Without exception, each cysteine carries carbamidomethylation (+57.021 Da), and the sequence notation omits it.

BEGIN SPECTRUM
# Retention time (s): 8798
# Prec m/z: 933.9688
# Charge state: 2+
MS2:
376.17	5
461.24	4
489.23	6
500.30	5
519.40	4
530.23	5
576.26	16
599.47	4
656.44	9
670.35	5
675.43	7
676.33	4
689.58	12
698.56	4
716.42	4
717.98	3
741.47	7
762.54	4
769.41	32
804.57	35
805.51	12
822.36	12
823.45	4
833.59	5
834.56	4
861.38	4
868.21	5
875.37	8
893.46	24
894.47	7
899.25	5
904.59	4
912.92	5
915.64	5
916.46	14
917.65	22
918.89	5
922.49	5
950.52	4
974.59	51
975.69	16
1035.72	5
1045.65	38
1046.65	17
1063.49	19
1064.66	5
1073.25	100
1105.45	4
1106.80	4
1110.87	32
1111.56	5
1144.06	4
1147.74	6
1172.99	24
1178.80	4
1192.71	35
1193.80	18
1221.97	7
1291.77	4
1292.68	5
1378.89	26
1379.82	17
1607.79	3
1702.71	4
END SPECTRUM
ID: MDEIWFAGIDLGGTTIK
Confidence: 99%
Alternative assignments: none
Molecular formula: C85H131N19O26S
Bonds covered: 11 of 16
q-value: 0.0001
Observed mass: 1865.923 Da
Peak identities: 974.59: y10; 1045.65: y11; 804.57: y8; 1192.71: y12; 1378.89: y13; 893.46: b7; 917.65: y9; 1063.49: b9; 1193.80: y12 M+1; 1379.82: y13 M+1; 1046.65: y11 M+1; 576.26: y6; 975.69: y10 M+1; 689.58: y7; 805.51: y8 M+1; 822.36: b6; 875.37: b7-H2O; 675.43: b5; 894.47: b7 M+1; 489.23: b4; 376.17: b3; 922.49: a8; 1064.66: b9 M+1; 1291.77: b11; 950.52: b8; 519.40: y5; 823.45: b6 M+1; 461.24: a4; 676.33: b5 M+1; 1607.79: b15

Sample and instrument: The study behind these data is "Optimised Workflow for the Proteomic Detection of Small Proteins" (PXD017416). This one is from Bacillus subtilis subsp. subtilis str. 168. Sample details: strain: 168 trp+; material: cells; extract: trypsin digest; method: LTQ Orbitrap Elite, CID. The digesting enzyme was trypsin. Peptide fragmentation: CID. MS2 resolution: low (0.5 m/z tolerance).